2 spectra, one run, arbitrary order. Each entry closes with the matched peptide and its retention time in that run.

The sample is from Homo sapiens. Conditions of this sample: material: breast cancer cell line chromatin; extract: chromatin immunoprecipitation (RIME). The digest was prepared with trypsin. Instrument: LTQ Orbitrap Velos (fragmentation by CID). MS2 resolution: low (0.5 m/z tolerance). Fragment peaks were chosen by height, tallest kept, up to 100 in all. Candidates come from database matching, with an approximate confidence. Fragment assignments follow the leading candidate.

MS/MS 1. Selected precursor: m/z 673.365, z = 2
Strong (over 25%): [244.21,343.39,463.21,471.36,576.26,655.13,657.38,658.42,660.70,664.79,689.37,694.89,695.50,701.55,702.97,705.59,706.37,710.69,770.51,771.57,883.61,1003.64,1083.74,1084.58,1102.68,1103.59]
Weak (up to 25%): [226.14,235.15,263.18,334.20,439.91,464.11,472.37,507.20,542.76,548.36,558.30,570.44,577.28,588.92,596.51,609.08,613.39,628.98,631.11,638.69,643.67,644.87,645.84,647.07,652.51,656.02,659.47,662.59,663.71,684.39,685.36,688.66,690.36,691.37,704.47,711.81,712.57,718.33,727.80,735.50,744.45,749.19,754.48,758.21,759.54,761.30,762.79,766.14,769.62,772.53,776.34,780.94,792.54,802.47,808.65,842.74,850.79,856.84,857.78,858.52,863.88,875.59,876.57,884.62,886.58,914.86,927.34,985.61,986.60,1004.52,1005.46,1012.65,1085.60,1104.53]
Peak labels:
y2 +PK: 244.21
y3 +V: 343.39
y4 +Q: 471.36
y5 +V: 570.44
y6 +S: 657.38
y7 +I: 770.51
y8 +I: 883.61
y9 +E: 1012.65
y10 +A: 1083.74
b2 +MM: 263.18
b3 +A: 334.20
b4 +E: 463.21
b5 +I: 576.26
b6 +I: 689.37
b7 +S: 776.34
b9 +VQ: 1003.64
b10 +V: 1102.68
b5-H2O: 558.30
a2: 235.15
prec-H2O^2: 664.79
y4 13C: 472.37
b5 13C: 577.28
y6 13C: 658.42
b6 13C: 690.36
y7 13C: 771.57
y8 13C: 884.62
b9 13C: 1004.52
b10 13C: 1103.59
Candidate peptides:
1. MMAEIISVQVPK - secure, 99%
RT: 56.7 min

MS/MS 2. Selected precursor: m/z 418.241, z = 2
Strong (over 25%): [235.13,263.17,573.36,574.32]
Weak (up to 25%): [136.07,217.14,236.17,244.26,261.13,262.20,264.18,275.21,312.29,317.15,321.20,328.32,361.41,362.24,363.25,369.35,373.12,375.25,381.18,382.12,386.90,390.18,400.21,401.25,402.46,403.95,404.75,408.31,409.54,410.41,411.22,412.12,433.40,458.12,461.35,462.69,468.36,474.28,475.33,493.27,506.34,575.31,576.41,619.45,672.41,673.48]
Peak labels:
y3 +MPK: 375.25
y4 +V: 474.28
y5 +V: 573.36
b2 +YV: 263.17
b3 +V: 362.24
b4 +V: 461.35
a2: 235.13
b3 13C: 363.25
y4 13C: 475.33
y5 13C: 574.32
Candidate peptides:
1. YVVVMPK - secure, 98%
RT: 32.2 min